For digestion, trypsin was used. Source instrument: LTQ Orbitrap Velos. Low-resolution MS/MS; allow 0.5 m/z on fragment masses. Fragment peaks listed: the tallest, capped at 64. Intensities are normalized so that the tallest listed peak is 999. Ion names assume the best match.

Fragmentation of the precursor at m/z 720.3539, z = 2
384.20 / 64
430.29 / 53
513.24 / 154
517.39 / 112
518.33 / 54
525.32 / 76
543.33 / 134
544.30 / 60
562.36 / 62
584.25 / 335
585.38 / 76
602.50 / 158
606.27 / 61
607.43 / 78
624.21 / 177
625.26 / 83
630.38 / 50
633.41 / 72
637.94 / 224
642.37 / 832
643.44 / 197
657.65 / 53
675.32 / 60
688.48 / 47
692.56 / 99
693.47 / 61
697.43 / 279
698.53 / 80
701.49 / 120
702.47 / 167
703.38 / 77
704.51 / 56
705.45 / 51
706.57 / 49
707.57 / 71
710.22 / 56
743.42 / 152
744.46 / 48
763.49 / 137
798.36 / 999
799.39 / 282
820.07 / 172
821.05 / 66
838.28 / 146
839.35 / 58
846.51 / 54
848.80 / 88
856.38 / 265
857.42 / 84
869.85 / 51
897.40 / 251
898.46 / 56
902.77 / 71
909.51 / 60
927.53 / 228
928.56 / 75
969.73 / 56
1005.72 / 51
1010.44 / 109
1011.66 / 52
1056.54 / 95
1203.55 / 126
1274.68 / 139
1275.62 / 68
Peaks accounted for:
- y3, 384.20
- b5, 430.29
- y4, 513.24
- b6-H2O, 525.32
- b6, 543.33
- b6 iso1, 544.30
- y5, 584.25
- y5 iso1, 585.38
- b7, 642.37
- b7 iso1, 643.44
- y6, 697.43
- y6 iso1, 698.53
- b8, 743.42
- b8 iso1, 744.46
- y7, 798.36
- y7 iso1, 799.39
- b9, 856.38
- b9 iso1, 857.42
- y8, 897.40
- y8 iso1, 898.46
- b10-H2O, 909.51
- b10, 927.53
- b10 iso1, 928.56
- y9, 1010.44
- b11, 1056.54
- b12, 1203.55
- b13, 1274.68
- b13 iso1, 1275.62
Rank 1: SDGGLLVTLAEM(+15.99)AF
Conf.: firm
PTMs: oxidation on M12; Error: -5.6 ppm; Cleavages seen: 9 of 13; Termini: one end was not made by the enzyme